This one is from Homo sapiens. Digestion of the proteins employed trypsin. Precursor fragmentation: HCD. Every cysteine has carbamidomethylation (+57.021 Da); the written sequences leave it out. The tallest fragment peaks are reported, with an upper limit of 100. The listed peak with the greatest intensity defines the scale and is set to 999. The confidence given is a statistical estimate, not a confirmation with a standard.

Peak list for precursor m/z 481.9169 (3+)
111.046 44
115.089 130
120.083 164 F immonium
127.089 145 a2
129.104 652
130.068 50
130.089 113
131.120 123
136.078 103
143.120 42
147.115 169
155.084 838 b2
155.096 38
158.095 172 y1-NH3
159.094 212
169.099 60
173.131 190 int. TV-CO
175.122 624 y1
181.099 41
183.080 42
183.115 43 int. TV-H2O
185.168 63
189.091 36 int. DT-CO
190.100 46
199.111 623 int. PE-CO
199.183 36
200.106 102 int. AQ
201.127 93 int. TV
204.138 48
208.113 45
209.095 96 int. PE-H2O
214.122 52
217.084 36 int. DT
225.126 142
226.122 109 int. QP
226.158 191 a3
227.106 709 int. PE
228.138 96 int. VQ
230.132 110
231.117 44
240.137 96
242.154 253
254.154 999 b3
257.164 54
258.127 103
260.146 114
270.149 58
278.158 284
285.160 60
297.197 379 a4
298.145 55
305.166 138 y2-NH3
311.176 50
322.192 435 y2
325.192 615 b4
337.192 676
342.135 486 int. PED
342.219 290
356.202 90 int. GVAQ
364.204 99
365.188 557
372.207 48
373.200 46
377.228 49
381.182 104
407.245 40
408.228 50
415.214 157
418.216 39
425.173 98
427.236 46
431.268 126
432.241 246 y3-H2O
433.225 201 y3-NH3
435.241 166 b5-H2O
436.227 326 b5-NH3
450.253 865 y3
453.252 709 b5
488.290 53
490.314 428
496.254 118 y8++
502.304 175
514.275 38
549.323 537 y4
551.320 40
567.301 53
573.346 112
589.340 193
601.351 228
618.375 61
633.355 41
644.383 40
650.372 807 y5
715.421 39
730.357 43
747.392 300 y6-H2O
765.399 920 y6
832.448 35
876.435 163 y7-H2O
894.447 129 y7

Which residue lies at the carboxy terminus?
R = arginine.

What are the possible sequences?
PGVAQPEDTVQFR, firm, 99%

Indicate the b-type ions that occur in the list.
b2, b3, b4 and b5.

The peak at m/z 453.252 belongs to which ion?
That's b5 at m/z 453.252, in other words the first 5 residues (PGVAQ), charge 1+.

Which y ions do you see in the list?
y1, y2, y3, y4, y5, y6, y7 and y8.

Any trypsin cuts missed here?
None present.